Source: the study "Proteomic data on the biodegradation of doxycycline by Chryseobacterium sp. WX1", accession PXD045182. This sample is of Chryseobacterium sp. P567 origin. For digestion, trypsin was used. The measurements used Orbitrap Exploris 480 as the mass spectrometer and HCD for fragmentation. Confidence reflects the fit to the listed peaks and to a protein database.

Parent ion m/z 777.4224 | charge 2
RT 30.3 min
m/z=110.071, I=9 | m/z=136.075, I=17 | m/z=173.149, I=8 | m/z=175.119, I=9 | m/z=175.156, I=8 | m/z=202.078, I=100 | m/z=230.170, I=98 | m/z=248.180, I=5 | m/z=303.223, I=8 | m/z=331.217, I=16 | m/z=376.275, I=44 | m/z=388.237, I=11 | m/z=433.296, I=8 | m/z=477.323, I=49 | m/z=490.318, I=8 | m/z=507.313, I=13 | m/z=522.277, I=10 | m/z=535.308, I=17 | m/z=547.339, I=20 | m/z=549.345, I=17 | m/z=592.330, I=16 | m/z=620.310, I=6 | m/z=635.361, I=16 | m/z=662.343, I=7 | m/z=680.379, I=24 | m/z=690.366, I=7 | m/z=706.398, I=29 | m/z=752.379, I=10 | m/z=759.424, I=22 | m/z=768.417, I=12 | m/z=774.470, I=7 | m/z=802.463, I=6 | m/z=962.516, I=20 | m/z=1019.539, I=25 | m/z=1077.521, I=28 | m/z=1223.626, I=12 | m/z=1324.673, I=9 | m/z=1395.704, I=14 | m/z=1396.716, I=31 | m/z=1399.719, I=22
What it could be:
1. (+229.16)-TGFGPLC(+57.02)DTK(+229.16) 99%
Mods: a TMT 6/10/11-plex tag on the N-terminus, carbamidomethylation on C7 and a TMT 6/10/11-plex tag on K10
Calculated monoisotopic mass: 1552.8325 Da
Precursor mass error: -1.5 ppm
Matched intensity: 47%
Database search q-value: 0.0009
Observed mass: 1552.830 Da
Assignments:
m/z=110.071, I=9 = ? | m/z=136.075, I=17 = ? | m/z=173.149, I=8 = ? | m/z=175.119, I=9 = ? | m/z=175.156, I=8 = ? | m/z=202.078, I=100 = ? | m/z=230.170, I=98 = intact tag | m/z=248.180, I=5 = ? | m/z=303.223, I=8 = a1 | m/z=331.217, I=16 = b1 | m/z=376.275, I=44 = y1 | m/z=388.237, I=11 = b2 | m/z=433.296, I=8 = ? | m/z=477.323, I=49 = y2 | m/z=490.318, I=8 = ? | m/z=507.313, I=13 = a3 | m/z=522.277, I=10 = ? | m/z=535.308, I=17 = b3 | m/z=547.339, I=20 = ? | m/z=549.345, I=17 = ? | m/z=592.330, I=16 = b4 | m/z=620.310, I=6 = ? | m/z=635.361, I=16 = ? | m/z=662.343, I=7 = ? | m/z=680.379, I=24 = ? | m/z=690.366, I=7 = ? | m/z=706.398, I=29 = ? | m/z=752.379, I=10 = y4 | m/z=759.424, I=22 = ? | m/z=768.417, I=12 = prec-H2O(2+) | m/z=774.470, I=7 = a6 | m/z=802.463, I=6 = b6 | m/z=962.516, I=20 = ? | m/z=1019.539, I=25 = y7 | m/z=1077.521, I=28 = b8 | m/z=1223.626, I=12 = y9 | m/z=1324.673, I=9 = ? | m/z=1395.704, I=14 = ? | m/z=1396.716, I=31 = ? | m/z=1399.719, I=22 = ?